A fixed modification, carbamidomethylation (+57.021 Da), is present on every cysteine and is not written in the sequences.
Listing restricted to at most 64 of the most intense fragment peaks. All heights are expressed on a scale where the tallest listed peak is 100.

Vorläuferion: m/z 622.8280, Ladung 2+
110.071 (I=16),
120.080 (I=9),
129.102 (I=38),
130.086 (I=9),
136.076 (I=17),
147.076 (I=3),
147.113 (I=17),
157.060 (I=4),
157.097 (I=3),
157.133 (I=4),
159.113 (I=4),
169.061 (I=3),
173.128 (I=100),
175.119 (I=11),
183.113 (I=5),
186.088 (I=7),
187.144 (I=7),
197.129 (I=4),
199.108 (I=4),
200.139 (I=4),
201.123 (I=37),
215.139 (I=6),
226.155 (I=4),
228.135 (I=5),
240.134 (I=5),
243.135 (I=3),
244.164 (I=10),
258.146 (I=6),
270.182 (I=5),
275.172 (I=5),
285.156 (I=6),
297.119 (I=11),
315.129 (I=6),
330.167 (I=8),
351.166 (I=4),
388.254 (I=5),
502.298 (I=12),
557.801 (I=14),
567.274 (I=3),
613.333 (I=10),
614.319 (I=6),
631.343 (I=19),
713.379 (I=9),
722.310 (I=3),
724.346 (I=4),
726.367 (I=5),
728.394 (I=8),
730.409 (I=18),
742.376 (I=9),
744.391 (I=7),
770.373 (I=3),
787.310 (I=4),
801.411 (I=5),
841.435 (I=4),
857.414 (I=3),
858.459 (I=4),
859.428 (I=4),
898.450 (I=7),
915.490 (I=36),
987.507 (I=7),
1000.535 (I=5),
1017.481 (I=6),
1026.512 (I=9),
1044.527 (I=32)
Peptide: SLEGQVENLQK
Match probability: 0.99
Theoretical neutral mass: 1243.6408 Da; Precursor mass error: +0.5 ppm; Protein match: Nucleoprotein TPR (Tpr, F6ZDS4); Protein's organism: Mus musculus; Neutral mass: 1243.641 Da; Order taken from the database: S1-L2
Fragment assignments: y1 at 147.113 | y2 at 275.172 | y3 at 388.254 | y4 at 502.298 | y5 at 631.343 | y6 at 730.409 | y7 at 858.459 | y8 at 915.490 | y9 at 1044.527 | b2 at 201.123 | b3 at 330.167 | b6 at 614.319 | y1-H2O at 129.102 | y1-NH3 at 130.086 | y2-NH3 at 258.146 | y5-H2O at 613.333 | y6-NH3 at 713.379 | y7-NH3 at 841.435 | y9-H2O at 1026.512 | b2-H2O at 183.113 | a2 at 173.128 | internal-GQ at 186.088 | internal-QV-CO at 200.139 | internal-LE-CO at 215.139 | internal-QV at 228.135 | internal-LE at 243.135 | internal-GQV at 285.156 | internal-EGQ-H2O at 297.119 | internal-EGQ at 315.129

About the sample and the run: Species listed for the study: Homo sapiens and Mus musculus. Sample details: strain: C57BL/6; material: cerebellum; genotype: Sacs knockout; extract: whole tissue lysate (8 M urea); method: Orbitrap Exploris 480. Protease used: trypsin. Fragmentation was done with HCD.